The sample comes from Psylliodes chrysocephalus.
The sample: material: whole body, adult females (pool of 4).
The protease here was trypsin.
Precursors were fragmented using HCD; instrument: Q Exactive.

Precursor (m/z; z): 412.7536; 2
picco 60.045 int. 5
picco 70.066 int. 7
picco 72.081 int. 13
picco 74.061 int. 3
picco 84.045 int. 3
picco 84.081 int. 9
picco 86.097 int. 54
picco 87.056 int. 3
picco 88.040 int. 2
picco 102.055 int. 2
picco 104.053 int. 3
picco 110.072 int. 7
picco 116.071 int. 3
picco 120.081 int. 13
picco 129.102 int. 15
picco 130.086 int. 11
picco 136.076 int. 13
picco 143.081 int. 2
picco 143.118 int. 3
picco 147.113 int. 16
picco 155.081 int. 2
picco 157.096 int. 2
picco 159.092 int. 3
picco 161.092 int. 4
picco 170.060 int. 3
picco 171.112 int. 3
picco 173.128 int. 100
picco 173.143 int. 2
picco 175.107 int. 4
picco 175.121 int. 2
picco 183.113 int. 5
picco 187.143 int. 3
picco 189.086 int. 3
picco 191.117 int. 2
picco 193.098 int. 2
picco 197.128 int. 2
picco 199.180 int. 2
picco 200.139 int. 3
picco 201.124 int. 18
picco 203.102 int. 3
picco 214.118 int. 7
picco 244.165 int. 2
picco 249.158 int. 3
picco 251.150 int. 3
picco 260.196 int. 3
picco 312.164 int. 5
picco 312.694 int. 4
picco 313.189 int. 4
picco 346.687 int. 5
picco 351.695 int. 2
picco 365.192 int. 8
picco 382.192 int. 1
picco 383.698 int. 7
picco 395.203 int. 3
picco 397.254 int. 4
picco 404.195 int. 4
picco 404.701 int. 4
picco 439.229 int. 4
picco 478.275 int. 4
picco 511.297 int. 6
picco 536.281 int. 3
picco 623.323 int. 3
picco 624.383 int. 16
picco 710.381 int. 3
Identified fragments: 147.113 is y1, 260.196 is y2, 397.254 is y3, 511.297 is y4, 624.383 is y5, 312.694 is y5 2+, 201.124 is b2, 129.102 is y1-H2O, 130.086 is y1-NH3, 183.113 is b2-H2O, 60.045 is a1, 173.128 is a2, 251.150 is int(HL), 365.192 is int(LNH), 478.275 is int(ILNH), 84.081 is immonium K-NH3, 86.097 is immonium L/I, 87.056 is immonium N, 110.072 is immonium H
Best candidate: SILNHLK (95%)
Molecular formula: C37H65N11O10 | Calculated mass: 823.4916 Da | Share of listed intensity explained: 63% | Cleavages seen: 5 of 6 | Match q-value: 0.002 | Precursor neutral mass: 823.493 Da